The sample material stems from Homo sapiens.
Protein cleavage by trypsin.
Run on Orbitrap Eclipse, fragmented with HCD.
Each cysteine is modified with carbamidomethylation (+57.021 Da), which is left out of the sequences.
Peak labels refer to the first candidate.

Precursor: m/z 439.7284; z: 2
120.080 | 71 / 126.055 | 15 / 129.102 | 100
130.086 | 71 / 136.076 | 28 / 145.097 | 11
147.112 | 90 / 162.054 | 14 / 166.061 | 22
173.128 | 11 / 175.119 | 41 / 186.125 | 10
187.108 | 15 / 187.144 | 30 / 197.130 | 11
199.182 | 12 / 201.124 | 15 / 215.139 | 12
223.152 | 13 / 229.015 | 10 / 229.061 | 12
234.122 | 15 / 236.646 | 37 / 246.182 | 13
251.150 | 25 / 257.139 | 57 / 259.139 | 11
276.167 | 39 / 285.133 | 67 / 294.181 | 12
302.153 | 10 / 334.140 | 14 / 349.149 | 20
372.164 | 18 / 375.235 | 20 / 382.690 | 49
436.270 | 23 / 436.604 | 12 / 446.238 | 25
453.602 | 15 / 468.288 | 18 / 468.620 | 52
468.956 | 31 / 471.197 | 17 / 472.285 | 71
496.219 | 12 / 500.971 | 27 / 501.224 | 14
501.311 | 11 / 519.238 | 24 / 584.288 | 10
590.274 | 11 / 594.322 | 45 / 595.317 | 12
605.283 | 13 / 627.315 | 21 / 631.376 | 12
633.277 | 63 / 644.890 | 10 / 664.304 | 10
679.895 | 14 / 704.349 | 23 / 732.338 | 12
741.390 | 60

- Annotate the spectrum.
  129.102 y1-H2O, 147.112 y1, 120.080 immonium F, 130.086 y1-NH3, 285.133 b2, 633.277 b5, 741.390 y6, 257.139 a2, 594.322 y5, 519.238 b4, 704.349 a6, 349.149 int. SFN, 372.164 b3, 501.224 b4-H2O, 246.182 y2, 605.283 a5, 496.219 int. FSFN, 732.338 b6

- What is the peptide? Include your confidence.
  HFSFNVK
P(correct): 99%
Runners-up: nothing close

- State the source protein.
  Band 4.1-like protein 3 (EPB41L3, Q9Y2J2), residues 181 to 187.

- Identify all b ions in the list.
  b2, b3, b4, b5 and b6.

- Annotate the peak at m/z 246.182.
  You are looking at y2 at m/z 246.182, which corresponds to the last 2 residues (VK), charge 1+.